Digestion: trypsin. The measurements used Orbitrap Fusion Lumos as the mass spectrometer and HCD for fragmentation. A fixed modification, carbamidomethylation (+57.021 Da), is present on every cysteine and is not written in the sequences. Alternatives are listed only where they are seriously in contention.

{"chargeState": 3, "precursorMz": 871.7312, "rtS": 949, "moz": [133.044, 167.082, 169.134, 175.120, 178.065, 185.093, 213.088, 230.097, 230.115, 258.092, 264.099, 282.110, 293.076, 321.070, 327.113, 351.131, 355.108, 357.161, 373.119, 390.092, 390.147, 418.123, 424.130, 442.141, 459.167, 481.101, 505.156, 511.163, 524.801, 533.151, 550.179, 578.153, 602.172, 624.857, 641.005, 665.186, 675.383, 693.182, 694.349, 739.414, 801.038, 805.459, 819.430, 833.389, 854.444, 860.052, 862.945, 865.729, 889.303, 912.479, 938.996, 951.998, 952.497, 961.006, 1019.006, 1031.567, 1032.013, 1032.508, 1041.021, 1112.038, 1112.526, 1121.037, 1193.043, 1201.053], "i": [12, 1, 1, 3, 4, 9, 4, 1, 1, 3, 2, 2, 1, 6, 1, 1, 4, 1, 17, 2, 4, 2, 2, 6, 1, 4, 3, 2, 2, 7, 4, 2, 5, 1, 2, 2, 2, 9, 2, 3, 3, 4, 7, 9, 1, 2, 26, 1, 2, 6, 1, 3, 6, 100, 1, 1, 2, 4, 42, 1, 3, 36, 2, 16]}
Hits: {"DPCCCRPVSCQTTVSRPVTFVS": "uncertain", "DPCCCPRVSCQTTVSRPVTFVS": "outside chance"}
The order of two neighbouring residues is in doubt.
Labelled peaks, taking the likeliest candidate:
133.044: imm. C(cam)
185.093: a_2
213.088: b_2
230.097: int PC-CO
230.115: int QT
258.092: int PC
293.076: int CC-CO
321.070: int CC
355.108: b_3-H2O
373.119: b_3
390.147: int CQT
418.123: int PCC
481.101: int CCC
505.156: a_4
533.151: b_4
578.153: int PCCC
665.186: a_5
693.182: b_5
801.038: y_20(3+)
805.459: y_7
833.389: y_21(3+)
865.729: parent-H2O(3+)
951.998: y_17-H2O(2+)
952.497: y_17-NH3(2+)
961.006: y_17(2+)
1032.013: y_18-H2O(2+)
1032.508: y_18-NH3(2+)
1041.021: y_18(2+)
1112.038: y_19-H2O(2+)
1112.526: y_19-NH3(2+)
1121.037: y_19(2+)
1201.053: y_20(2+)